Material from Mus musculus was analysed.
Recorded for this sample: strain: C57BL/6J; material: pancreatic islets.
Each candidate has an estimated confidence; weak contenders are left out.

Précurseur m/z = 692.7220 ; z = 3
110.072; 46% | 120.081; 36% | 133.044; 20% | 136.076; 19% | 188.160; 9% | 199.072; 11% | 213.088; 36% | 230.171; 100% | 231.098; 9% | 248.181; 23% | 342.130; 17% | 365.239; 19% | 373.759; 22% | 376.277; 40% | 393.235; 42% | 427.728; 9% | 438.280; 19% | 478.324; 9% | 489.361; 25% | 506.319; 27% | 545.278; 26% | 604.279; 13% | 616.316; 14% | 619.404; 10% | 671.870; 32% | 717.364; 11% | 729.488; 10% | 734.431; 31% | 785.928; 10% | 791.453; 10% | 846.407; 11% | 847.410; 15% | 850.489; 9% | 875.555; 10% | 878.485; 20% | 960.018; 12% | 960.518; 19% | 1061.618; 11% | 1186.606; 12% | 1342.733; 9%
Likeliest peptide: (+229.16)-YIIN(+0.98)GSHAN(+0.98)ETRLK(+229.16)
Estimated confidence: very strong, 99%
PTMs: a TMT 6/10/11-plex tag on the N-terminus, deamidation on N4, deamidation on N9 and a TMT 6/10/11-plex tag on K14
Molecular formula: C86[13C]8H152N22[15N]2O28
Error: +1.2 ppm
Intensity explained: 69%
Protein match: Embigin (Emb, P21995)
Residues: 213-226
Species: Mus musculus
Order not shown by the fragments: A8-N9, T11-R12
Marked peaks:
376.277 → y1+
489.361 → y2+
373.759 → y4++
875.555 → y5+
438.280 → y5++
1061.618 → y7+
1342.733 → y10+
671.870 → y10++
785.928 → y12++
393.235 → b1+
506.319 → b2+
619.404 → b3+
734.431 → b4+
791.453 → b5+
878.485 → b6+
729.488 → y4-NH3+
365.239 → a1+
478.324 → a2+
850.489 → a6+
213.088 → int ET-H2O
231.098 → int ET
110.072 → immonium H
136.076 → immonium Y
230.171 → intact tag